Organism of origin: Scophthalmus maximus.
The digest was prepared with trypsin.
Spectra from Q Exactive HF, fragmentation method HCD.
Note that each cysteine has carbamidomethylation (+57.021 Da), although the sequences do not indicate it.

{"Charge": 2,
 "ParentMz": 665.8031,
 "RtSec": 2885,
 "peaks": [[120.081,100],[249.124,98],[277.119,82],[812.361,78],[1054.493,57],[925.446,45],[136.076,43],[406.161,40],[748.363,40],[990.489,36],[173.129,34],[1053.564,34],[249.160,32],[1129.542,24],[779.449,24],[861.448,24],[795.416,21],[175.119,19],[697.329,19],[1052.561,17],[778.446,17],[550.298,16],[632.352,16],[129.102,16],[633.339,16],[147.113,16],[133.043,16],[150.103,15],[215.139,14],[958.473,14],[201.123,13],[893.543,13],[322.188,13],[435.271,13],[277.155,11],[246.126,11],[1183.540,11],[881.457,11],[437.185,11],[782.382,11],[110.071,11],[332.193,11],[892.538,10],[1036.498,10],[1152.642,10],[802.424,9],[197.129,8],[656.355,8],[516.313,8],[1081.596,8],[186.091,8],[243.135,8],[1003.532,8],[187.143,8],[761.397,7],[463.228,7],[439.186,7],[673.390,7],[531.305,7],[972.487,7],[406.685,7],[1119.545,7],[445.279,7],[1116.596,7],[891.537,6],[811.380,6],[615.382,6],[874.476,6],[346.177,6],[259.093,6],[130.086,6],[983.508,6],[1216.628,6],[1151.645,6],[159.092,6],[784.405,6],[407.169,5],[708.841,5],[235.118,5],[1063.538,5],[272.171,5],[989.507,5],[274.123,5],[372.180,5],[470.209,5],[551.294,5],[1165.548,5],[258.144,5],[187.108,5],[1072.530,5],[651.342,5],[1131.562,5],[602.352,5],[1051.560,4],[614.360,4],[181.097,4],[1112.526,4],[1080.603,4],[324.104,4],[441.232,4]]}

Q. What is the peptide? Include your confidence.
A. FEELN[+0.9840]M[+15.9949]DLFR - 99%

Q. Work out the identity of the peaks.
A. imm(F) (120.08), y1 (175.12), a2 (249.12), b2 (277.12), y2 (322.19), internal-EEL (372.18), b3 (406.16), y6++ (406.69), y3 (435.27), y7++ (463.23), y4 (550.30), y5-CH4SO (633.34), y5 (697.33), y6-CH4SO (748.36), y6 (812.36), y7-CH4SO (861.45), y7 (925.45), y8-CH4SO (990.49), y8 (1054.49), y9 (1183.54)

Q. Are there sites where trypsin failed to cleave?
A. No site was missed.